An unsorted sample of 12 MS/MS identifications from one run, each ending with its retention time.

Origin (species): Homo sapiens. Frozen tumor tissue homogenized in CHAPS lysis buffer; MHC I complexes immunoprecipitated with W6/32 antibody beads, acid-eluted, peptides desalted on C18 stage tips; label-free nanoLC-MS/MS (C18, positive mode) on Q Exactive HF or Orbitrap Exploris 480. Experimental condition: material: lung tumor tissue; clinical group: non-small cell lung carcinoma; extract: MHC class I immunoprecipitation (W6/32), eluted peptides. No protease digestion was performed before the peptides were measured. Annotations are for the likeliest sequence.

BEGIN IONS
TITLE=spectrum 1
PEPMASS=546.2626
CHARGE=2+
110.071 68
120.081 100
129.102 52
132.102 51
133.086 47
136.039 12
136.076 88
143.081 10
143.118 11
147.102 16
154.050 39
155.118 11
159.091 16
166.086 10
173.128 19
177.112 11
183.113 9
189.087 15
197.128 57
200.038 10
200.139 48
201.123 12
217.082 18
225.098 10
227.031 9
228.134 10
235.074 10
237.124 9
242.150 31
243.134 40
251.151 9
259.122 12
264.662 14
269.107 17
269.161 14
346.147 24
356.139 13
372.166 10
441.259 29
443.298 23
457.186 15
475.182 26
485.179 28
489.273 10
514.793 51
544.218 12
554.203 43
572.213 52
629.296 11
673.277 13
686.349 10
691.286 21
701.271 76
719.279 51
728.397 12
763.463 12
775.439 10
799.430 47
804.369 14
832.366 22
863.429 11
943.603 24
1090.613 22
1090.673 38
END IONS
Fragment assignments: 120.081 -> immonium F, 701.271 -> b(6)-H2O, 110.071 -> immonium H, 572.213 -> b(5), 719.279 -> b(6), 132.102 -> y(1), 554.203 -> b(5)-H2O, 243.134 -> y(2)-NH3, 242.150 -> y(2)-H2O, 485.179 -> b(4), 832.366 -> b(7), 691.286 -> a(6), 217.082 -> b(2), 457.186 -> a(4), 189.087 -> a(2), 804.369 -> a(7), 356.139 -> internal MHS, 544.218 -> a(5), 372.166 -> internal HSF
Shortlist:
#1 SEMHSFIQI [99%]
Eluted at 62.8 min

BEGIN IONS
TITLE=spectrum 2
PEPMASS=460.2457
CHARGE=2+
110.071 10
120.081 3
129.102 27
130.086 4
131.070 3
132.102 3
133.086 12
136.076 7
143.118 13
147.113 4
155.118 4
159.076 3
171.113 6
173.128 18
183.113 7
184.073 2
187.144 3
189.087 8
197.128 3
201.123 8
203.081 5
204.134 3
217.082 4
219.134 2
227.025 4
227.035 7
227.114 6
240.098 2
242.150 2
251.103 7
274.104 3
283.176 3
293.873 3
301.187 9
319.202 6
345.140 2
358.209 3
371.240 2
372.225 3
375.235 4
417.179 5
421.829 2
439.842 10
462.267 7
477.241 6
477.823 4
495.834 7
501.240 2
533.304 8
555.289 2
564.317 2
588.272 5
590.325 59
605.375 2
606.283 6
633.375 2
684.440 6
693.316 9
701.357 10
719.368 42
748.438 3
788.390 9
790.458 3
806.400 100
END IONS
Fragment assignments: 806.400 -> y(8), 590.325 -> y(6), 719.368 -> y(7), 173.128 -> a(2), 701.357 -> b(7), 788.390 -> b(8), 201.123 -> b(2), 533.304 -> y(5), 189.087 -> internal SE-CO, 183.113 -> b(2)-H2O, 462.267 -> y(4), 217.082 -> internal SE, 375.235 -> y(3), 358.209 -> y(3)-NH3, 274.104 -> internal SEG, 159.076 -> internal AS, 132.102 -> y(1), 219.134 -> y(2), 345.140 -> internal SEGA
Shortlist:
#1 ISEGASRSL [99%]
Eluted at 24.5 min

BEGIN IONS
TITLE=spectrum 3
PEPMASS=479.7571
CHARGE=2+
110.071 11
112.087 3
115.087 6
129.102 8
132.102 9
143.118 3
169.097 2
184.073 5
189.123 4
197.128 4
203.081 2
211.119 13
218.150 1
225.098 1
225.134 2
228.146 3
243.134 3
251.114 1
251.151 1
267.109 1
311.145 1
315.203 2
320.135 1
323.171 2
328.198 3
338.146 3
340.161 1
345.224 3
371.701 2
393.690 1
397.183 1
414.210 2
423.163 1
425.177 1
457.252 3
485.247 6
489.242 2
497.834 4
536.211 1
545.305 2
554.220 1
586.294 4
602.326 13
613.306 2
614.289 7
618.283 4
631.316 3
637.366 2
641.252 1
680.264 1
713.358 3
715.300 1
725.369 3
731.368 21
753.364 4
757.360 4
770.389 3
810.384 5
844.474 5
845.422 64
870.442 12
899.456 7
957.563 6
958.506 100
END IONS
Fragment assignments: 958.506 -> p, 731.368 -> y(7), 602.326 -> y(6), 211.119 -> b(2)-NH3, 870.442 -> y(8)-NH3, 132.102 -> y(1), 614.289 -> b(6), 485.247 -> b(5), 810.384 -> b(8)-NH3, 586.294 -> a(6), 753.364 -> b(7)-NH3, 189.123 -> y(2), 770.389 -> b(7), 713.358 -> y(7)-H2O, 228.146 -> b(2), 112.087 -> immonium R-NH3, 457.252 -> a(5), 345.224 -> y(3), 328.198 -> y(3)-NH3, 414.210 -> b(4), 545.305 -> y(5), 397.183 -> b(4)-NH3, 340.161 -> b(3)-NH3
Shortlist:
#1 AREGAERGL [99%]
Eluted at 18.4 min

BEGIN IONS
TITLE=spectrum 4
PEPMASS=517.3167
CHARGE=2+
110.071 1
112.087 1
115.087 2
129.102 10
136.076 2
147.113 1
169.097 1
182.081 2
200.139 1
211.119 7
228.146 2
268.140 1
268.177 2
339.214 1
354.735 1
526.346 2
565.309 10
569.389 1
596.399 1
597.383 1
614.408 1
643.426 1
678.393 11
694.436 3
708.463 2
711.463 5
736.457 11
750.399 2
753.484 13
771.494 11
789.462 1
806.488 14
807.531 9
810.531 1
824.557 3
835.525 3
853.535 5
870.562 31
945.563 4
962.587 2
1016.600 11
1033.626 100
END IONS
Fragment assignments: 1033.626 -> p, 806.488 -> y(7), 753.484 -> b(7), 678.393 -> y(6), 736.457 -> b(7)-NH3, 565.309 -> y(5), 211.119 -> b(2)-NH3, 945.563 -> y(8)-NH3, 835.525 -> b(8)-NH3, 228.146 -> b(2), 136.076 -> immonium Y, 962.587 -> y(8), 182.081 -> y(1), 526.346 -> b(5), 112.087 -> immonium R-NH3, 789.462 -> y(7)-NH3, 569.389 -> a(6), 597.383 -> b(6), 339.214 -> b(3)-NH3
Shortlist:
#1 ARKIGARVY [99%]
Eluted at 19.8 min

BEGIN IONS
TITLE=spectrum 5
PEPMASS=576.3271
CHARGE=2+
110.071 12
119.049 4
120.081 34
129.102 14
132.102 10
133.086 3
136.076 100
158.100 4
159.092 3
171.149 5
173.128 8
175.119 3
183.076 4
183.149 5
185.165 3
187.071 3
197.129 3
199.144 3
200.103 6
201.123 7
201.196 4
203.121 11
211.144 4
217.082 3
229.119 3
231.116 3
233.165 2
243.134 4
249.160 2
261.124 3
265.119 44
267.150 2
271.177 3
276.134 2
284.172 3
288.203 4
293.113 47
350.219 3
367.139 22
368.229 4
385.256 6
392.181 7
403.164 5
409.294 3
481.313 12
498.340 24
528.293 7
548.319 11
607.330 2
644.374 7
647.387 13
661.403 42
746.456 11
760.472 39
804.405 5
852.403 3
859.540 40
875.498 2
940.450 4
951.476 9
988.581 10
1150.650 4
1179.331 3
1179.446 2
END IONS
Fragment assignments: 136.076 -> immonium Y, 293.113 -> b(2), 265.119 -> a(2), 661.403 -> y(5), 859.540 -> y(7), 760.472 -> y(6), 498.340 -> y(4), 481.313 -> y(4)-NH3, 132.102 -> y(1), 988.581 -> y(8), 392.181 -> b(3), 644.374 -> y(5)-NH3, 201.123 -> internal EV-CO, 171.149 -> internal VV-CO, 183.149 -> internal PI-CO, 211.144 -> internal PI, 288.203 -> y(2), 199.144 -> internal VV, 229.119 -> internal EV, 271.177 -> y(2)-NH3, 261.124 -> internal YP
Shortlist:
#1 YEVVYPIRL [98%]
Eluted at 68.2 min

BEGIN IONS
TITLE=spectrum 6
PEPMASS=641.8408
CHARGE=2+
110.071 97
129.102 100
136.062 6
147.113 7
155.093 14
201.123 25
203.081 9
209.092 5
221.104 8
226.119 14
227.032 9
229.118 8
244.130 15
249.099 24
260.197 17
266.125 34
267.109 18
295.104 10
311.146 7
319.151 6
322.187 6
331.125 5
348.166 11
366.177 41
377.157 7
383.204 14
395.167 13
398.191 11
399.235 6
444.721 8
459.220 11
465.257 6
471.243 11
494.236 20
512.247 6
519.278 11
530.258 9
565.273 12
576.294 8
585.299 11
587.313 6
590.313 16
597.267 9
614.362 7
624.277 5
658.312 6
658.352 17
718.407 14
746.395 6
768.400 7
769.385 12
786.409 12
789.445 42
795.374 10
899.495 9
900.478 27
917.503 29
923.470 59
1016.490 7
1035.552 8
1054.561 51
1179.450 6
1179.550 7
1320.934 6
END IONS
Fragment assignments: 110.071 -> immonium H, 1054.561 -> y(10), 789.445 -> y(8), 366.177 -> b(3), 266.125 -> internal HQ, 917.503 -> y(9), 900.478 -> y(9)-NH3, 201.123 -> a(2), 249.099 -> internal EH-H2O, 494.236 -> b(4), 267.109 -> internal EH, 260.197 -> y(2), 590.313 -> y(6), 244.130 -> internal DK, 718.407 -> y(7), 395.167 -> internal EHQ, 565.273 -> b(5), 348.166 -> b(3)-H2O, 519.278 -> y(5), 899.495 -> y(9)-H2O, 576.294 -> b(11)^2, 229.118 -> b(2), 377.157 -> internal EHQ-H2O, 746.395 -> b(7)-H2O, 512.247 -> b(10)^2, 399.235 -> internal QAKA, 465.257 -> internal HQAK, 331.125 -> internal AGSD
Shortlist:
#1 VEHQAKAGSDKL [99%]
Eluted at 15.3 min

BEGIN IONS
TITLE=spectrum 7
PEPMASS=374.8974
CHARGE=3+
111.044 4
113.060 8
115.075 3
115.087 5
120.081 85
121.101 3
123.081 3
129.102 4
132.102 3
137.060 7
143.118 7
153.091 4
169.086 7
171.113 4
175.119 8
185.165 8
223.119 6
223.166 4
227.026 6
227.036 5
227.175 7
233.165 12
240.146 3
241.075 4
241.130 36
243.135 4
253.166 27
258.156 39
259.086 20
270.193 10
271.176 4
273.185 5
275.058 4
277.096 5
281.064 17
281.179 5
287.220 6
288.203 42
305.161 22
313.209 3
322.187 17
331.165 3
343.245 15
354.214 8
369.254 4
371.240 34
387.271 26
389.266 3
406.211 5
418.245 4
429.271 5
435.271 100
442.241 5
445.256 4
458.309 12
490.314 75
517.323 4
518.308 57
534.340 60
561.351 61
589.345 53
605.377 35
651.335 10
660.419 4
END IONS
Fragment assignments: 435.271 -> y(3), 120.081 -> immonium F, 490.314 -> a(4), 561.351 -> a(5), 534.340 -> y(4), 518.308 -> b(4), 589.345 -> b(5), 258.156 -> b(2), 241.130 -> b(2)-NH3, 605.377 -> y(5), 371.240 -> b(3), 305.161 -> y(2)-NH3, 322.187 -> y(2), 343.245 -> a(3), 270.193 -> internal RL, 354.214 -> b(3)-NH3, 143.118 -> internal AV-CO, 418.245 -> y(3)-NH3, 171.113 -> internal AV, 240.146 -> b(2)-H2O
Shortlist:
#1 TRLFAVLRF [99%]
Eluted at 73.1 min

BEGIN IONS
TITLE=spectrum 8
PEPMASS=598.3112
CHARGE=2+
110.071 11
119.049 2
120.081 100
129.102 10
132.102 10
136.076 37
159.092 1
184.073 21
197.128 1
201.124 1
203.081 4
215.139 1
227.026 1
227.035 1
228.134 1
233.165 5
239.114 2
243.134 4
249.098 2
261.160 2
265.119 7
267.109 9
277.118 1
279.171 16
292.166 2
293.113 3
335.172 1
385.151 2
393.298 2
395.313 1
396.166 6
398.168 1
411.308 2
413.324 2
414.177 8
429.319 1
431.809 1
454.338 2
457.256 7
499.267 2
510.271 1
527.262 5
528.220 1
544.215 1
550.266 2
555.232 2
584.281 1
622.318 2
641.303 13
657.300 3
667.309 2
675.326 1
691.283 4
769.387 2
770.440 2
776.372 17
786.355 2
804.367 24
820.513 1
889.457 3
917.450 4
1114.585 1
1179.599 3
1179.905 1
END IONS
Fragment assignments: 120.081 -> immonium F, 136.076 -> immonium Y, 804.367 -> b(7), 776.372 -> a(7), 279.171 -> y(2), 641.303 -> b(6), 110.071 -> immonium H, 132.102 -> y(1), 267.109 -> b(2), 414.177 -> b(3), 396.166 -> b(3)-H2O, 527.262 -> b(4), 917.450 -> b(8), 889.457 -> a(8), 239.114 -> a(2), 261.160 -> y(2)-H2O, 249.098 -> b(2)-H2O, 499.267 -> a(4), 786.355 -> b(7)-H2O, 584.281 -> b(5), 228.134 -> internal IGG, 277.118 -> internal EF
Shortlist:
#1 HEFIGGYIFL [99%]
Eluted at 81.7 min

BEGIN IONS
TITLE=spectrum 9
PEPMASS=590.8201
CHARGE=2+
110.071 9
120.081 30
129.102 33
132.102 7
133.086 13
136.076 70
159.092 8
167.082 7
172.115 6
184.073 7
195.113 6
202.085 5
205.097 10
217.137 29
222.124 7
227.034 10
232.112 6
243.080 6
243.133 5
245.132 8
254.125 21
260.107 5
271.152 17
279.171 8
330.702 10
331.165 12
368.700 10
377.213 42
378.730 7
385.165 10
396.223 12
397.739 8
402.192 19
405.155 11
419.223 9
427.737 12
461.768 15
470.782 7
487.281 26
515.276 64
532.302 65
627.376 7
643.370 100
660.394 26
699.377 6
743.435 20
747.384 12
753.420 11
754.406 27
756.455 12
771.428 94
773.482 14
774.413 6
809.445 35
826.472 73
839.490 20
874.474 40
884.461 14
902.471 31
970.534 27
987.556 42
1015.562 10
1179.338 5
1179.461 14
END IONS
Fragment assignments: 643.370 -> b(5), 771.428 -> b(6), 515.276 -> b(4), 987.556 -> a(8), 377.213 -> b(6)-H2O^2, 874.474 -> a(7), 902.471 -> b(7), 120.081 -> immonium F, 754.406 -> b(6)-NH3, 487.281 -> a(4), 254.125 -> b(2)-NH3, 743.435 -> a(6), 402.192 -> b(3), 271.152 -> b(2), 884.461 -> b(7)-H2O, 753.420 -> b(6)-H2O, 385.165 -> b(3)-NH3, 1015.562 -> b(8), 279.171 -> y(2)
Shortlist:
#1 NRMLKQMLF [99%]
Eluted at 57.9 min

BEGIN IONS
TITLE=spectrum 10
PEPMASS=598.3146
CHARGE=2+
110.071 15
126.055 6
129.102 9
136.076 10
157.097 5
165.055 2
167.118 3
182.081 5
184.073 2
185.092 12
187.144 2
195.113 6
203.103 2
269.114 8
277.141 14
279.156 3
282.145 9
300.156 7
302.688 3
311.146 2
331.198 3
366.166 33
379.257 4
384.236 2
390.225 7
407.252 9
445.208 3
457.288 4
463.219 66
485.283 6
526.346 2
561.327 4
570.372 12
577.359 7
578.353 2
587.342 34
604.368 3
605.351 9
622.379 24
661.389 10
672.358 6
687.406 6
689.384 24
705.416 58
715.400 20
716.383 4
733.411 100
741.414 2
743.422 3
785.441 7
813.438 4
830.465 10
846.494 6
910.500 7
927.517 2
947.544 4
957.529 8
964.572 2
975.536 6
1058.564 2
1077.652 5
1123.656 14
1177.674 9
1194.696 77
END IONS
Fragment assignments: 733.411 -> b(6), 463.219 -> y(4), 705.416 -> a(6), 587.342 -> b(5)-H2O, 366.166 -> y(3), 715.400 -> b(6)-H2O, 110.071 -> immonium H, 277.141 -> b(2)-NH3, 185.092 -> internal PS, 830.465 -> b(7), 136.076 -> immonium Y, 605.351 -> b(5), 282.145 -> internal PPS, 407.252 -> b(3), 269.114 -> y(2), 577.359 -> a(5), 390.225 -> b(3)-NH3, 195.113 -> internal PP, 182.081 -> y(1), 157.097 -> internal PS-CO, 716.383 -> b(6)-NH3, 813.438 -> b(7)-NH3, 379.257 -> a(3), 445.208 -> y(4)-H2O, 167.118 -> internal PP-CO, 927.517 -> b(8), 1058.564 -> y(9)
Shortlist:
#1 HRIPTQPPSY [99%]
Eluted at 27.6 min

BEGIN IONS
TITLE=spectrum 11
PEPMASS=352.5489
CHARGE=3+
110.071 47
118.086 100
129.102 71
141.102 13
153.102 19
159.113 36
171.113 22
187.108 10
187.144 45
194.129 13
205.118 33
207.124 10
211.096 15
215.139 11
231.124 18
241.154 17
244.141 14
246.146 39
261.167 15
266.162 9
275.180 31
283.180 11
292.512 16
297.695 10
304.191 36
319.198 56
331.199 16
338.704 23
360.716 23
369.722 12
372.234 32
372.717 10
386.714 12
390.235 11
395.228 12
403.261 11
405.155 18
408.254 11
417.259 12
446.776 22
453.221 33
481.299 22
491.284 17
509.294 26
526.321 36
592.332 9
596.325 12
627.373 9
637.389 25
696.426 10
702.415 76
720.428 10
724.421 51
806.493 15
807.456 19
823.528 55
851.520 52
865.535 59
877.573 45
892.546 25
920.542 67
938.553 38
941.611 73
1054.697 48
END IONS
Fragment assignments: 118.086 -> y(1), 920.542 -> b(8)-H2O, 319.198 -> b(5)^2, 823.528 -> a(7), 851.520 -> b(7), 110.071 -> immonium H, 246.146 -> b(4)-H2O^2, 938.553 -> b(8), 205.118 -> y(2), 372.234 -> b(3), 509.294 -> b(4), 637.389 -> b(5), 360.716 -> b(6)-H2O^2, 481.299 -> a(4), 491.284 -> b(4)-H2O, 244.141 -> b(2), 369.722 -> b(6)^2, 417.259 -> b(7)-H2O^2, 720.428 -> b(6)-H2O, 187.108 -> y(2)-H2O
Shortlist:
#1 SRKHKTLSV [99%]
Eluted at 17.2 min

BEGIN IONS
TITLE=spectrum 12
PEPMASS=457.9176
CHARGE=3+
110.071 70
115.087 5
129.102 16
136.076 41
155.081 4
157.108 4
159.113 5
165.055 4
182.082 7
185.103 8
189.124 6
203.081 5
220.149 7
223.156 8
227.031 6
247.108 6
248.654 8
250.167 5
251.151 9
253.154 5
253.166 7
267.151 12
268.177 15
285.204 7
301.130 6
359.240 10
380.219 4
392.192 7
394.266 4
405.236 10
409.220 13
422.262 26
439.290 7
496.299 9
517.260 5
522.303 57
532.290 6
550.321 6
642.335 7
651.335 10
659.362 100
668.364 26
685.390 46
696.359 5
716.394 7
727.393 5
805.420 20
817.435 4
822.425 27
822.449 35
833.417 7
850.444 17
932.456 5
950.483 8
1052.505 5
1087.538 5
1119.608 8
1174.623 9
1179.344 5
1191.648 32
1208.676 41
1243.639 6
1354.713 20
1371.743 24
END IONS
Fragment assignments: 659.362 -> y(5), 110.071 -> immonium H, 522.303 -> y(4), 136.076 -> immonium Y, 822.449 -> a(6), 822.425 -> y(6), 422.262 -> b(3), 1371.743 -> p, 850.444 -> b(6), 268.177 -> b(2)-NH3, 409.220 -> y(3), 267.151 -> b(4)-NH3^2, 405.236 -> b(3)-NH3, 251.151 -> internal HI, 950.483 -> y(7), 223.156 -> internal HI-CO, 833.417 -> b(6)-NH3, 392.192 -> y(3)-NH3, 182.082 -> y(1), 285.204 -> b(2), 642.335 -> y(5)-NH3, 550.321 -> b(4), 301.130 -> internal YH, 1243.639 -> y(9), 696.359 -> b(5)-NH3, 1087.538 -> y(8), 394.266 -> a(3)
Shortlist:
#1 KRHQYHIRAY [99%]
Eluted at 18.7 min